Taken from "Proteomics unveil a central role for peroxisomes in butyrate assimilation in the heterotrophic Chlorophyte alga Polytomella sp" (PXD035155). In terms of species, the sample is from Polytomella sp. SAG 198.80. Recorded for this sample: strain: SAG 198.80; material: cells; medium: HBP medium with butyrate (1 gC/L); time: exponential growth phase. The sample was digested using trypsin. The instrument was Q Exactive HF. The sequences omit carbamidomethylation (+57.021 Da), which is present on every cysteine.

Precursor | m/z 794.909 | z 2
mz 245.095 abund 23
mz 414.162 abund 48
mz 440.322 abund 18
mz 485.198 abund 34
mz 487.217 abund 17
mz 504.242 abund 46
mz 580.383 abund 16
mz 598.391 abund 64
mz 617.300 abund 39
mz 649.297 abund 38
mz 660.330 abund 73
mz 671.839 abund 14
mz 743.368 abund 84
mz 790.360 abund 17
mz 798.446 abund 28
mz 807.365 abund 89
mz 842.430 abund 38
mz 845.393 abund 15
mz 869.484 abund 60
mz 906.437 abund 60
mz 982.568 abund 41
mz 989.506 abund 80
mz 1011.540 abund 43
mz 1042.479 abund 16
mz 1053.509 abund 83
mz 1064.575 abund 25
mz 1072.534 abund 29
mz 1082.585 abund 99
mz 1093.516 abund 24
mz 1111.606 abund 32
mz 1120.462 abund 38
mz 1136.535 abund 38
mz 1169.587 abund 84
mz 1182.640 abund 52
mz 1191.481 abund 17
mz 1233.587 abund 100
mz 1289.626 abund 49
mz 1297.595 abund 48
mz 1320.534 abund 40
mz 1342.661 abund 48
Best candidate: VFCAEIAHNVSTLK (99%)
Modifications: only the fixed ones | Molecular formula: C70H113N19O21S | Calculated monoisotopic mass: 1587.8079 Da | Explained intensity: 16% | Backbone bonds with an ion: 7 of 13 | Source protein: 60S ribosomal protein L32 (PPAR00522_LOCUS6170, A0A7S0UUS7) | Measured neutral mass: 1587.803 Da
Peak annotations: {"y7": 798.446, "y8": 869.484, "y9": 982.568, "y10": 1111.606, "y11": 1182.640, "y12": 1342.661, "y12(2+)": 671.839, "b9": 1042.479}
Probable second peptide in the scan: KVVISAPSNDAPM[Oxidation]FVM[Oxidation]GVNNEK/3 at m/z 793.73, with b4 440.322, y4 504.242, b6 598.391, y6 660.330, y7 807.365, y8 906.437, b10 1011.540, b11 1082.585, y11 1297.595